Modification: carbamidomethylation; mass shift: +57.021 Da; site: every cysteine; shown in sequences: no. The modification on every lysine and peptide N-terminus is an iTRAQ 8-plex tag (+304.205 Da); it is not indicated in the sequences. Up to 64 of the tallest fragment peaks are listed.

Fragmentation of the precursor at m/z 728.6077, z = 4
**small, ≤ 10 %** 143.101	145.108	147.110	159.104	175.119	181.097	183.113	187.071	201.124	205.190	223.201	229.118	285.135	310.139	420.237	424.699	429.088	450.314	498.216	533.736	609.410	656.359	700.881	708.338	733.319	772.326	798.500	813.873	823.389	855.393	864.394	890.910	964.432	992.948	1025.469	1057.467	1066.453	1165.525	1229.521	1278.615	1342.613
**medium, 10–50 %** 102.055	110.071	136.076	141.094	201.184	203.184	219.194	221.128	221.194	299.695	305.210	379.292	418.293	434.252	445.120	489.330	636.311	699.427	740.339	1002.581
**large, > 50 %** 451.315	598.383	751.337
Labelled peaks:
451.315 → y1 +K
598.383 → y2 +F
299.695 → y2 2+
699.427 → y3 +T
798.500 → y4 +V
434.252 → b1 +E
636.311 → b3 +SD
751.337 → b4 +D
1066.453 → b7 +PM(+15.99)A
1229.521 → b8 +Y
1342.613 → b9 +I
740.339 → b10 2+ +H
813.873 → b11 2+ +F
864.394 → b12 2+ +T
964.432 → b14 2+ +AE
992.948 → b15 2+ +G
1057.467 → b16 2+ +E
733.319 → b4-H2O
1165.525 → b8-CH4SO
1278.615 → b9-CH4SO
855.393 → b12-H2O 2+
890.910 → b13-H2O 2+
183.113 → int VT-H2O
187.071 → int EG
201.124 → int VT
229.118 → int EV
285.135 → int HF
102.055 → imm(E)
110.071 → imm(H)
136.076 → imm(Y)
305.210 → whole tag
Potential peptides:
- ESDDPM(+15.99)AYIHFTAEGEVTFK [0.99]
Mods: oxidation on M6 | Molecular formula: C116[13C]14H195N29[15N]2O42S | Theoretical neutral mass: 2910.4207 Da | Protein: Endoplasmin (Hsp90b1, Q66HD0) | Location: 365-384 | Neutral mass: 2910.402 Da | Order not fixed by the main ion series: S2-D3, P5-A7, A13-E14

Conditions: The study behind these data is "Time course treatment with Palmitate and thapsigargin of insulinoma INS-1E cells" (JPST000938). The origin of the sample is Rattus rattus. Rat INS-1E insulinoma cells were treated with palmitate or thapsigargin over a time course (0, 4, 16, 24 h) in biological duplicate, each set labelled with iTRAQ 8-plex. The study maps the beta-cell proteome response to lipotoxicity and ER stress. Sample conditions: material: INS-1E insulinoma cells; strain: INS-1E. Cleaved with trypsin. Which instrument and fragmentation? LTQ Orbitrap Velos and HCD.